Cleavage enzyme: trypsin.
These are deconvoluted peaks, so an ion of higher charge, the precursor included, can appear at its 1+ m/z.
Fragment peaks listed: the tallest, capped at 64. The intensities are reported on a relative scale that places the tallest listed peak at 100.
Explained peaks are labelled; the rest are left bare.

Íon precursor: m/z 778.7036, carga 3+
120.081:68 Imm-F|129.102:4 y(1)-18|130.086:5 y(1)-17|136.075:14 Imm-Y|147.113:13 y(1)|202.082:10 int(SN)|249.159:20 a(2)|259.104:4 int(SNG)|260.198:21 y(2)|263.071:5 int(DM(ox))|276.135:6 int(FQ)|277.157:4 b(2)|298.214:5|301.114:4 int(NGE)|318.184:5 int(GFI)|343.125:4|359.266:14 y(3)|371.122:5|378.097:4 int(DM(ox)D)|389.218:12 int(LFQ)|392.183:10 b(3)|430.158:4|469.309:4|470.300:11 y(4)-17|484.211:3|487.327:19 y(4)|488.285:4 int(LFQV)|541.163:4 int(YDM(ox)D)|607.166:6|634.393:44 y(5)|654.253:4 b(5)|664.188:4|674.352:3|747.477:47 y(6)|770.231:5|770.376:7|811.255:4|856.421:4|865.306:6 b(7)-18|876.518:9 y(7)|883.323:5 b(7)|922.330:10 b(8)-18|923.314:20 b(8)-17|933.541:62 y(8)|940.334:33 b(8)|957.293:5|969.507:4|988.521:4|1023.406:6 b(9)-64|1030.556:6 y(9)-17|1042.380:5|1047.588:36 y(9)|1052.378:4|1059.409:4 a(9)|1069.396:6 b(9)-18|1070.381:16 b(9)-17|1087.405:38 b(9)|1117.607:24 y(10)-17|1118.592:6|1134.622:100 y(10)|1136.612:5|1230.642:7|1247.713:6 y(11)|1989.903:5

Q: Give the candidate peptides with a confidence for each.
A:
1) IYDM(ox)DNDGFISNGELFQVLK | near certain, 99%

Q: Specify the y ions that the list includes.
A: y1, y2, y3, y4, y5, y6, y7, y8, y9, y10 and y11.